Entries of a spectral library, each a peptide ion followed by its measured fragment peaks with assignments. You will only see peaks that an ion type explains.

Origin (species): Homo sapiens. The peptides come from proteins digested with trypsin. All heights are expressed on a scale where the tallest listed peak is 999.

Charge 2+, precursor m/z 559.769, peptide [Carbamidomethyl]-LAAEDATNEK
214.16 65 a2
242.15 160 b2
313.19 69 b3
390.20 74 y3
442.23 100 b4
491.24 53 y4
562.28 86 y5
677.31 235 y6
806.36 139 y7
877.39 999 y8
948.43 292 y9
Certainty: 0.85